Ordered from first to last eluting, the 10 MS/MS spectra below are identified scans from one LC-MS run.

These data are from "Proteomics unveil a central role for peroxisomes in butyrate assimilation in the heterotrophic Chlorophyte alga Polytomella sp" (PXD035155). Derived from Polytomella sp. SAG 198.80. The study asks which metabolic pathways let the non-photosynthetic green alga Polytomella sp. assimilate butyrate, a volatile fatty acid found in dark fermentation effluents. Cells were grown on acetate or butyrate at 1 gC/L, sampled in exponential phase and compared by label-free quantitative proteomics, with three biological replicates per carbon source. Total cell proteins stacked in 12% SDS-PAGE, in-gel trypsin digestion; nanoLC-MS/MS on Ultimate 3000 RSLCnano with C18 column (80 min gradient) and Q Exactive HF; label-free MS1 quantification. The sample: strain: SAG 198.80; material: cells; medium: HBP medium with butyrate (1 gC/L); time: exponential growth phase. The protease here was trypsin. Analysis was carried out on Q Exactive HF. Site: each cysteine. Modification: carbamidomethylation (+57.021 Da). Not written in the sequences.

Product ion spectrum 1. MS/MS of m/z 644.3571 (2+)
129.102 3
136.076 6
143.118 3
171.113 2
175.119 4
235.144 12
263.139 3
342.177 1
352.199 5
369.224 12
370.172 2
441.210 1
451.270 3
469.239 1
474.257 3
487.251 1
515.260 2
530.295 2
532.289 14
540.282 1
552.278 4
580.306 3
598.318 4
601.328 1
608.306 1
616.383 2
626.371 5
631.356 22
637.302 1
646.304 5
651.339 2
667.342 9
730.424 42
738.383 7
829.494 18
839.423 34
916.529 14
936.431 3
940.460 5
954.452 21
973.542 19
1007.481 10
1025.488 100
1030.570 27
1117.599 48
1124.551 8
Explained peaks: {"y1": 175.119, "y3": 369.224, "y4": 532.289, "y5": 631.356, "y6": 730.424, "y7": 829.494, "y8": 916.529, "y9": 973.542, "y10": 1030.570, "y11": 1117.599, "b2": 171.113, "y3-NH3": 352.199, "y4-NH3": 515.260, "b6-H2O": 441.210, "b7-H2O": 540.282, "a2": 143.118, "internal-VY-CO": 235.144, "internal-VY": 263.139, "Imm-Y": 136.076}
Putative peptide: GLSGGSVVVYPPR
Chance of being right: 0.99
Error: +1.1 ppm | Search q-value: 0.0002 | Order not fixed by the main ion series: G1-L2

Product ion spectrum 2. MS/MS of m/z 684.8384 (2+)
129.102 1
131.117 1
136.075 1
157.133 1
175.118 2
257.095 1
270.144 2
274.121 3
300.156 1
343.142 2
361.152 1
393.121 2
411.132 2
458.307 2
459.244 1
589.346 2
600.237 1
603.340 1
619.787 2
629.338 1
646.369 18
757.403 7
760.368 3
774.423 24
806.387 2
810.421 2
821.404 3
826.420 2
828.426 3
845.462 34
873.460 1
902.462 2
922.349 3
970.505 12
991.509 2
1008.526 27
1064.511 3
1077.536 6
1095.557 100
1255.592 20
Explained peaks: {"y1": 175.118, "y4": 458.307, "y5": 589.346, "y6": 646.369, "y7": 774.423, "y8": 845.462, "y9": 1008.526, "y10": 1095.557, "y11": 1255.592, "b2": 274.121, "b3": 361.152, "y6-NH3": 629.338, "y7-NH3": 757.403, "y9-NH3": 991.509, "y11-NH3^2+": 619.787, "b3-H2O": 343.142, "internal-CSY-H2O": 393.121, "internal-CSY": 411.132, "Imm-Y": 136.075}
Putative peptide: ICSYAQGMGIIR
Chance of being right: 0.99
Error: -4.9 ppm | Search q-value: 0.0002 | Order not fixed by the main ion series: G9-I11

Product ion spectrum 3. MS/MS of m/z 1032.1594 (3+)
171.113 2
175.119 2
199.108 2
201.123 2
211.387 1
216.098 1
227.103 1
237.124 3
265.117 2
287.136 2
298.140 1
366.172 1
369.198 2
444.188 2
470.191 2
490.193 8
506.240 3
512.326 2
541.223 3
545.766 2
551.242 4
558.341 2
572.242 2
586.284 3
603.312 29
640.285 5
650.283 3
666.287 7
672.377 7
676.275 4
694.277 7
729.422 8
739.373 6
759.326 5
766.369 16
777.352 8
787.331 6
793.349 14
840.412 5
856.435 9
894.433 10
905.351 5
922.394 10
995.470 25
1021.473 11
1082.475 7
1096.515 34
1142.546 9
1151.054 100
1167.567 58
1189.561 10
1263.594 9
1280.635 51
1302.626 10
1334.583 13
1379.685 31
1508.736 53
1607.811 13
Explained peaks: {"y1": 175.119, "y3": 369.198, "y5": 603.312, "y6": 766.369, "y7": 894.433, "y8": 995.470, "y9": 1096.515, "y10": 1167.567, "y11": 1280.635, "y13": 1508.736, "y14": 1607.811, "y21^2+": 1151.054, "b2": 265.117, "b3": 366.172, "b5": 551.242, "y5-NH3": 586.284, "y21-NH3^2+": 1142.546, "y24-H2O^2+": 1263.594, "b8-NH3": 777.352, "a2": 237.124, "internal-TN": 216.098, "internal-TNA": 287.136, "internal-PYGGD": 490.193}
Putative peptide: TYTNAGSVPYGGDGFVEVLATTQYPHGHR
Chance of being right: 0.99
Error: -0.5 ppm | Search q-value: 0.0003 | Order not fixed by the main ion series: T1-Y2, N4-A5, G6-V8, P9-F15, E17-V18, P25-H26, G27-H28

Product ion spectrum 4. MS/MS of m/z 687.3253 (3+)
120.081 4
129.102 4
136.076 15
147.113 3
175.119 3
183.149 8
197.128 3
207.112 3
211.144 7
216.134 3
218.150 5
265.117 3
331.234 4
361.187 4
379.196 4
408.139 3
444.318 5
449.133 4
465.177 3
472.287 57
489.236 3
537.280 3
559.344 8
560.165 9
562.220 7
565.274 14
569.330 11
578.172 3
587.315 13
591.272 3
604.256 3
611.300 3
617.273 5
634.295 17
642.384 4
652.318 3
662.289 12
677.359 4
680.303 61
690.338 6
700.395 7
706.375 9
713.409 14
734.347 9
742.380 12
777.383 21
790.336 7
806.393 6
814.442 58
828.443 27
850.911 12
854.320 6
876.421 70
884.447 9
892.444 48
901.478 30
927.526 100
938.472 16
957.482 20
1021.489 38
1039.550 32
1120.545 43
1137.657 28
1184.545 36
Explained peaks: {"y1": 147.113, "y2": 218.150, "y3": 331.234, "y4": 444.318, "y5": 559.344, "y6": 706.375, "y8": 892.444, "y9": 1021.489, "y10": 1184.545, "b2": 216.134, "b3": 379.196, "b4": 565.274, "b5": 680.303, "b7": 876.421, "y1-H2O": 129.102, "y6-CH4SO": 642.384, "y8-CH4SO": 828.443, "y9-CH4SO": 957.482, "y10-CH4SO": 1120.545, "b3-H2O": 361.187, "b5-H2O": 662.289, "a4": 537.280, "internal-YED": 408.139, "internal-DAM(+15.99)D": 449.133, "internal-YWD": 465.177, "internal-PVYE": 489.236, "Imm-Y": 136.076}
Putative peptide: SKYWDPVYEDAM(+15.99)DLIAK
Chance of being right: 0.99
Error: -3.3 ppm | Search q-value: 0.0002 | Order not fixed by the main ion series: S1-K2, P6-V7, D10-A11

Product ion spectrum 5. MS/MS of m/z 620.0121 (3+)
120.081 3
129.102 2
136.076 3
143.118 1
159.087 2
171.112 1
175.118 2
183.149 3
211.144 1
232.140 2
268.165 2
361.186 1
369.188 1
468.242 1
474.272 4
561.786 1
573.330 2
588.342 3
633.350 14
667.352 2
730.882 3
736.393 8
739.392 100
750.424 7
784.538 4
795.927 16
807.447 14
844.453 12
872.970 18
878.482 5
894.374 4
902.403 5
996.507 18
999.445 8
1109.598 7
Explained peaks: {"y1": 175.118, "y2": 232.140, "y3": 361.186, "y4": 474.272, "y5": 573.330, "y6": 736.393, "y8": 996.507, "y9": 1109.598, "y10^2+": 633.350, "y12^2+": 739.392, "y13^2+": 795.927, "y14^2+": 844.453, "y15^2+": 872.970, "b2": 171.112, "b3": 268.165, "y12-NH3^2+": 730.882, "a2": 143.118, "internal-PL-CO": 183.149, "internal-PL": 211.144, "internal-PDR": 369.188, "Imm-Y": 136.076}
Putative peptide: LGPLPDRLPYYVIEGR
Chance of being right: 0.99
Error: -0.2 ppm | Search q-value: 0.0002 | Order not fixed by the main ion series: P5-D6, P9-Y10

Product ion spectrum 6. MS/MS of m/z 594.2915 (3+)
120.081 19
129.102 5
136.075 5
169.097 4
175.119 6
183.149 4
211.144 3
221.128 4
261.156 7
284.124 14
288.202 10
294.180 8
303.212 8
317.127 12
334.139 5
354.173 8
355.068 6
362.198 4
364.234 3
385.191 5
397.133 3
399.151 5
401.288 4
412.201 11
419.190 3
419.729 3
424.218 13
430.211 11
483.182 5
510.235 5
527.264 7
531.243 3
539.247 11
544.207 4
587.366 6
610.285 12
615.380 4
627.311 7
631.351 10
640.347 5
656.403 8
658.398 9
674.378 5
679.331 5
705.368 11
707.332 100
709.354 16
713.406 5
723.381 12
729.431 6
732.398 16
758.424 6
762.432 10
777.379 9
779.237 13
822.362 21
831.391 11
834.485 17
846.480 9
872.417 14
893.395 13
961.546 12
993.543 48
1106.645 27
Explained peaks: {"y2": 261.156, "y3": 424.218, "y4": 539.247, "y5": 610.285, "y6": 707.332, "y6^2+": 354.173, "y7": 822.362, "y8": 893.395, "b3": 317.127, "b4": 430.211, "b5": 527.264, "b6": 640.347, "y1-H2O": 129.102, "b4-H2O": 412.201, "b5-NH3": 510.235, "b7-H2O": 723.381, "internal-PA": 169.097, "internal-LP-CO": 183.149, "internal-LP": 211.144, "internal-ADP": 284.124, "internal-FAD": 334.139, "internal-DPAD": 399.151, "Imm-F": 120.081, "Imm-Y": 136.075}
Putative peptide: QGMLPLTFADPADYNK
Chance of being right: 0.99
Error: +1.4 ppm | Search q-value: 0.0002 | Order not fixed by the main ion series: Q1-M3, T7-F8, N15-K16

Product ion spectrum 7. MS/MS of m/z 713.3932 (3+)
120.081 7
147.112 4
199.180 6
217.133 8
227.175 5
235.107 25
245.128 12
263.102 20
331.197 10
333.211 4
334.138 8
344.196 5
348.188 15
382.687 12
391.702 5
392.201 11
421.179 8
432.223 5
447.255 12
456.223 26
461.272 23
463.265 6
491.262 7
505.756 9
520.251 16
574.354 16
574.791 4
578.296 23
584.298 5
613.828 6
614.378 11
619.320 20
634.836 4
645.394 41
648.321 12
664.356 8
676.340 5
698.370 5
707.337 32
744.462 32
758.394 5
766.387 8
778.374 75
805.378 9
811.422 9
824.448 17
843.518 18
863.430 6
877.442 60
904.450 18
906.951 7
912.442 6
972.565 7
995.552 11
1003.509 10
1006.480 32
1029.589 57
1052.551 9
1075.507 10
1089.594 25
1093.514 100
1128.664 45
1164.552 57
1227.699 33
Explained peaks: {"y1": 147.112, "y3": 333.211, "y5": 461.272, "y6": 574.354, "y7": 645.394, "y8": 744.462, "y9": 843.518, "y10": 972.565, "y11": 1029.589, "y12": 1128.664, "y13^2+": 614.378, "y17^2+": 824.448, "b2": 245.128, "b3": 392.201, "b4": 491.262, "b7^2+": 391.702, "b8^2+": 456.223, "b9^2+": 505.756, "b12^2+": 648.321, "b11-H2O^2+": 574.791, "a2": 217.133, "a4": 463.265, "internal-PFV": 344.196, "internal-PGHE": 421.179, "internal-PGHEV": 520.251, "internal-PGHEVV": 619.320, "Imm-F": 120.081}
Putative peptide: FPFVPGHEVVGEVVAIGASVK
Chance of being right: 0.99
Error: +0.3 ppm | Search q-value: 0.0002 | Order not fixed by the main ion series: F1-P2, P5-H7, G17-A18, S19-V20

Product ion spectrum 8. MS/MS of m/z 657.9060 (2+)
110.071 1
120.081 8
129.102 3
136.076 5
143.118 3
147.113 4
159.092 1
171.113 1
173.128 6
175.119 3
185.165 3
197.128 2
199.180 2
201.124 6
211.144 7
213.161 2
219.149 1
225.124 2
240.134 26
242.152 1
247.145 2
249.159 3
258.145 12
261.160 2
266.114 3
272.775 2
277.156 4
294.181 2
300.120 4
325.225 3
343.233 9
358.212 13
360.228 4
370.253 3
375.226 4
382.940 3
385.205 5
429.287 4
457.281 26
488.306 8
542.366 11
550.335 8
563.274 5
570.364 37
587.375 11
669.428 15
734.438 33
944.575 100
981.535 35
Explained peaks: {"y1": 147.113, "y3": 375.226, "y4": 488.306, "y5": 587.375, "y6": 734.438, "y8": 944.575, "b2": 201.124, "b3": 258.145, "y1-H2O": 129.102, "b3-H2O": 240.134, "a2": 173.128, "internal-GL-CO": 143.118, "internal-GL": 171.113, "internal-VL-CO": 185.165, "internal-LP": 211.144, "internal-VL": 213.161, "internal-FV-CO": 219.149, "internal-FV": 247.145, "internal-LF": 261.160, "internal-PLF": 358.212, "internal-LFV": 360.228, "internal-PLFV": 457.281, "internal-PLFVL": 570.364, "internal-PLFVLV": 669.428, "Imm-F": 120.081}
Putative peptide: LSGLPLFVLVEK
Chance of being right: 0.99
Error: +1.2 ppm | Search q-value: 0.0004 | Order not fixed by the main ion series: L1-S2, P5-L6, V10-E11

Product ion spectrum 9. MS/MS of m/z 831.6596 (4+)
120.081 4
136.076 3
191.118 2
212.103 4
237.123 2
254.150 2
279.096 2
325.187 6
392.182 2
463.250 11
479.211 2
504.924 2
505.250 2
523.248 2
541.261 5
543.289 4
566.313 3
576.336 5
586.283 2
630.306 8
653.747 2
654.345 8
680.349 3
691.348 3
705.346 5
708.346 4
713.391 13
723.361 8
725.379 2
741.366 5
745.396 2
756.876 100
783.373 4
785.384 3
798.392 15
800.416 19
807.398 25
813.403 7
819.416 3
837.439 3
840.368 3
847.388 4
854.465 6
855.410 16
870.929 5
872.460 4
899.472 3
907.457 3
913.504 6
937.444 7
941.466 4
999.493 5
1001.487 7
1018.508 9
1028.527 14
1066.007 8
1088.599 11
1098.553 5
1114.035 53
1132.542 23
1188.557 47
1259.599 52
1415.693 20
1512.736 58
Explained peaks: {"y5": 463.250, "y6": 576.336, "y7": 713.391, "y8": 800.416, "y9": 913.504, "y10": 1028.527, "y11": 1188.557, "y12": 1259.599, "y12^2+": 630.306, "y14": 1415.693, "y14^2+": 708.346, "y15": 1512.736, "y15^2+": 756.876, "y15^3+": 504.924, "y16^2+": 807.398, "b5": 543.289, "b8": 872.460, "y11-NH3^2+": 586.283, "y16-H2O^2+": 798.392, "b7-H2O": 741.366, "b8-NH3": 855.410, "b9-H2O": 941.466, "a2": 191.118, "internal-PN": 212.103, "internal-PGV": 254.150, "internal-YD": 279.096, "internal-PNI": 325.187, "internal-LYD": 392.182, "internal-SLYD": 479.211, "internal-PNISE": 541.261, "internal-PNISEL": 654.345, "Imm-F": 120.081, "Imm-Y": 136.076}
Putative peptide: AFPNISELSLYDVFNTPGVACDLSHISTGAK
Chance of being right: 0.90
Error: -2.6 ppm | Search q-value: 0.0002 | Order not fixed by the main ion series: A1-I5, S6-L8, S9-N15, G18-V19, S27-K31

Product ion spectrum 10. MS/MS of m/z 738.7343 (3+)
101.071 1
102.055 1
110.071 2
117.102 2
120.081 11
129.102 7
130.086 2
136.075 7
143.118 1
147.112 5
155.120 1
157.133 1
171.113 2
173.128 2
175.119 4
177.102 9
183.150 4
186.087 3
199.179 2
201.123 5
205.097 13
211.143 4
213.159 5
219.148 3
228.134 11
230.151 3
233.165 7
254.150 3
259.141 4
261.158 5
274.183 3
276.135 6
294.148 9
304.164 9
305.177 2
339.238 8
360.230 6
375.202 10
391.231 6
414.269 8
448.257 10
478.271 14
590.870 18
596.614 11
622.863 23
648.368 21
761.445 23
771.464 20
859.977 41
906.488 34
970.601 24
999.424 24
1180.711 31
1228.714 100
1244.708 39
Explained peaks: {"y1": 147.112, "y2": 294.148, "y4": 478.271, "y8": 906.488, "y11": 1244.708, "y11^2+": 622.863, "b2": 205.097, "b3": 304.164, "y1-H2O": 129.102, "y1-NH3": 130.086, "y2-CH4SO": 230.151, "y2-H2O": 276.135, "y4-CH4SO": 414.269, "y11-CH4SO^2+": 590.870, "a2": 177.102, "internal-PIK": 339.238, "internal-FVQ": 375.202, "Imm-Q": 101.071, "Imm-F": 120.081, "Imm-Y": 136.075}
Putative peptide: GFVQFIYDPIKTVIDLAM(+15.99)K
Chance of being right: 0.90
Error: +0.2 ppm | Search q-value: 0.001 | Order not fixed by the main ion series: G1-F2, Q4-D8, P9-K11, T12-D15, L16-A17